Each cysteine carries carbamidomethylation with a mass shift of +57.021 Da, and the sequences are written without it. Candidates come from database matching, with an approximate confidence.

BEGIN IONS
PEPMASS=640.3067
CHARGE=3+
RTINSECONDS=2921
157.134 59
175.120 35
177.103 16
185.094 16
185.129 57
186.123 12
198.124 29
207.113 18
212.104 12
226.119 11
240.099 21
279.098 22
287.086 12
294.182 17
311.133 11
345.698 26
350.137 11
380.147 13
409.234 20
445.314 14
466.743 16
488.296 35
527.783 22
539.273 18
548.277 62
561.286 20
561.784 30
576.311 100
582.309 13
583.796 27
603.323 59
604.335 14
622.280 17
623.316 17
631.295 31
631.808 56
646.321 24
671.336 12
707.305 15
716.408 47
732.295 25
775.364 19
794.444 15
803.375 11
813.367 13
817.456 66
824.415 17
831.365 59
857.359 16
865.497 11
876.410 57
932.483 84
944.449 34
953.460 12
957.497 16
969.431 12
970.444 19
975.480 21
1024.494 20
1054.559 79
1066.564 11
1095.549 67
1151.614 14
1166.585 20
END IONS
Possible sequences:
1. FGSSHTDVIVTENENAAK: good, 90%
Modifications: none
Elemental formula: C81H127N23O31
Bond coverage: 6 of 17
Ions assigned:
| m/z | ion |
|---|---|
| 177.103 | a2 |
| 646.321 | y6 |
| 732.295 | b7 |
| 775.364 | y7 |
| 803.375 | a8 |
| 813.367 | b8-H2O |
| 831.365 | b8 |
| 876.410 | y8 |
| 944.449 | b9 |
| 975.480 | y9 |

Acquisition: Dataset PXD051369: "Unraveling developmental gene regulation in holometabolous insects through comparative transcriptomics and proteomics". Taxonomy: Bombyx mori. Sample conditions: material: whole animal; time: pupa, day 3 post-pupation; stage: pupa. Enzyme used for proteolysis: trypsin. Spectra from Orbitrap Exploris 480, fragmentation method HCD.